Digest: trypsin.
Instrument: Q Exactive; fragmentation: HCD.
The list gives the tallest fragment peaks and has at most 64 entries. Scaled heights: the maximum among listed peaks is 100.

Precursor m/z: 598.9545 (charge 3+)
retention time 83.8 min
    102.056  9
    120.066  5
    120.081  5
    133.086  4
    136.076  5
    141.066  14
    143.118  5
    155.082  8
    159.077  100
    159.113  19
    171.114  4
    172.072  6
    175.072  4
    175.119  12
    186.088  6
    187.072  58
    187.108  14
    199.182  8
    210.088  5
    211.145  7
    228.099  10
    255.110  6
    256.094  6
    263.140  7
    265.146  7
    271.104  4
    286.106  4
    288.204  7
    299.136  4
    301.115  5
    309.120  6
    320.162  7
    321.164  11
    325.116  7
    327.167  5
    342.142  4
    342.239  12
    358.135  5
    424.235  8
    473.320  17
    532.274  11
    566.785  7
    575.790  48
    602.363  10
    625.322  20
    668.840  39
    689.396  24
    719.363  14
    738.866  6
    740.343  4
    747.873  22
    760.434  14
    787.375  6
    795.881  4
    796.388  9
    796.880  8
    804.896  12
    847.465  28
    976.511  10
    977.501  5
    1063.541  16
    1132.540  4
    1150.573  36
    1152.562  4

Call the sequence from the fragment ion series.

Precursor (3+) at m/z 598.9545: neutral mass 1793.842 Da.

y ladder, starting at 19.018 for water plus a proton, read from the C-terminus:
y1 175.119: +156.101 = R
y2 288.204: +113.085 = L/I
y4 473.320: +185.116 = perhaps G + K (order unknown)
y5 602.363: +129.043 = E
y6 689.396: +87.033 = S
y7 760.434: +71.038 = A
y8 847.465: +87.031 = S
y9 976.511: +129.046 = E
y10 1063.541: +87.030 = S
y11 1150.573: +87.032 = S
Interval from the last y ion to the full peptide (MH+): 644.28 = a gap, not read here

b ladder from the N-terminus, baseline proton = 1.007:
b? 187.072: +186.065 = perhaps W, or A + D, or E + G (order unknown)
b? 301.115: +114.043 = N
b? 358.135: +57.020 = G

Between the cleavages of b 358.135 and y 1150.573, by the precursor mass: 287.15 = perhaps M + R (order unknown)

From these steps alone: [186.065]NG[287.15]SSESASE[185.116]LR. L stands for leucine or isoleucine, which have the same mass.

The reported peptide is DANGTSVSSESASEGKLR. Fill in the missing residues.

DA weighs 186.064, for the gap of 186.065.
TSV weighs 287.148, for the gap of 287.15.
GK weighs 185.116, for the gap of 185.116.
Total: 1793.839 Da calculated, 1793.842 Da from the precursor.

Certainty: 0.99
Annotation: 175.12 y1, 288.20 y2, 473.32 y4, 602.36 y5, 689.40 y6, 760.43 y7, 847.47 y8, 424.24 y8++, 976.51 y9, 1063.54 y10, 532.27 y10++, 1150.57 y11, 575.79 y11++, 625.32 y12++, 668.84 y13++, 719.36 y14++, 747.87 y15++, 804.90 y16++, 187.07 b2, 301.12 b3, 358.14 b4, 566.79 y11-H2O++, 738.87 y15-H2O++, 796.39 y16-NH3++, 159.08 a2, 159.11 internal SV-CO, 172.07 internal NG, 175.07 internal SS, 186.09 internal AN, 187.11 internal SV, 102.06 imm. E